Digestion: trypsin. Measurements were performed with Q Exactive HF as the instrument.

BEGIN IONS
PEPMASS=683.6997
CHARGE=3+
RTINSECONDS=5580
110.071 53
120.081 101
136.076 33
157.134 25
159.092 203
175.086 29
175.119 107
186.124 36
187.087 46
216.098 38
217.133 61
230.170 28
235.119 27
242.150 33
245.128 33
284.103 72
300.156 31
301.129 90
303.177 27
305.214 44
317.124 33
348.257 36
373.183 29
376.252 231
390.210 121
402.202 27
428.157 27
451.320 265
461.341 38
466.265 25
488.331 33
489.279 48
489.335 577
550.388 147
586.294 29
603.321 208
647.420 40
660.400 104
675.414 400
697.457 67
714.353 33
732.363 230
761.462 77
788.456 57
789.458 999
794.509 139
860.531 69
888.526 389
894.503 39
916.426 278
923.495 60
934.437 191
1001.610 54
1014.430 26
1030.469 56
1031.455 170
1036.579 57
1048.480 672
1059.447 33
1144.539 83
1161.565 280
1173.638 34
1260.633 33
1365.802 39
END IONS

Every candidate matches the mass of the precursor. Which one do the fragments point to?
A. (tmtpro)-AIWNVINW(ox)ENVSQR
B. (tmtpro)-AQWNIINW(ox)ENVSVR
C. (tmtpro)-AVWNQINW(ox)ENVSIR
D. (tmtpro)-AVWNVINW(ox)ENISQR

A fits best. Totals of matched b and y ions: 16 for A, 2 for B, 2 for C and 4 for D.

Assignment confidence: fairly high, 90%
Peaks accounted for: b4 = 789.458 | y8 = 1048.480 | b2 = 489.335 | b3 = 675.414 | b5 = 888.526 | y9 = 1161.565 | y7-H2O = 916.426 | b1 = 376.252 | y6 = 732.363 | y5 = 603.321 | imm W = 159.092 | y7 = 934.437 | y8-NH3 = 1031.455 | y3 = 390.210 | y1 = 175.119 | int(WN) = 301.129 | y9-NH3 = 1144.539 | a4 = 761.462 | a5 = 860.531 | y8-H2O = 1030.469 | b6 = 1001.610 | y4 = 489.279 | tag ion = 305.214 | a3 = 647.420 | int(SQ) = 216.098 | a2 = 461.341 | a1 = 348.257 | y10 = 1260.633 | y6-H2O = 714.353 | int(NW(ox)) = 317.124 | y3-NH3 = 373.183 | y5-NH3 = 586.294 | y2 = 303.177